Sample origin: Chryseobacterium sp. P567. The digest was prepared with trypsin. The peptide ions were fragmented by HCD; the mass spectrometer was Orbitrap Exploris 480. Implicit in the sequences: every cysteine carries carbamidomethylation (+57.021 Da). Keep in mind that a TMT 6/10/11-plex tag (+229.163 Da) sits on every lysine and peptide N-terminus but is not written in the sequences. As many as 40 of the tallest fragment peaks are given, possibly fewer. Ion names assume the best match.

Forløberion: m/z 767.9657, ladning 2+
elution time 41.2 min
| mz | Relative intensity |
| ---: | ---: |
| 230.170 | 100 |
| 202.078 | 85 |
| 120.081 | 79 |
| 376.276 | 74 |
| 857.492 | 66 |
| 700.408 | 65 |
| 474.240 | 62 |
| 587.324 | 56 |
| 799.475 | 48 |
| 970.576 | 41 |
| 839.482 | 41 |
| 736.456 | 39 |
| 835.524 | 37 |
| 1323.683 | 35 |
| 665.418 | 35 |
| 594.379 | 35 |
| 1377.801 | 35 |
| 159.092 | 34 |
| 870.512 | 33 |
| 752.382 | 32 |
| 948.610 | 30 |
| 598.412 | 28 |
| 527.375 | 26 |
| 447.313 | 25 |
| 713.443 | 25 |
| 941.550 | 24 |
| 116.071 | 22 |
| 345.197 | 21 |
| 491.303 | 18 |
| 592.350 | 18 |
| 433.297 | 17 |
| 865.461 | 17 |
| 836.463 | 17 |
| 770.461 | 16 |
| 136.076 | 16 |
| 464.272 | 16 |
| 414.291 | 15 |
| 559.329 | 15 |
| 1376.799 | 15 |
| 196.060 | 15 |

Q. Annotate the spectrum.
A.
230.170 whole tag
120.081 immonium F
376.276 y1
700.408 b4
474.240 b2
587.324 b3
799.475 b5
736.456 y5
835.524 y6
665.418 y4
594.379 y3
870.512 b6
948.610 y7
447.313 y2
941.550 b7
345.197 b1
559.329 a3

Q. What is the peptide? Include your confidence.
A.
  DEILVAAFAK - near certain

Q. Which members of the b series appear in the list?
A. b1, b2, b3, b4, b5, b6 and b7.

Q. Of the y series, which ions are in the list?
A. y1, y2, y3, y4, y5, y6 and y7.

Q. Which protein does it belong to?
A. NADH-quinone oxidoreductase subunit L (EG352_18970, A0A1Z3W8U3, Chryseobacterium indologenes), residues 398 to 407; it is shared, with other genes numbering 3.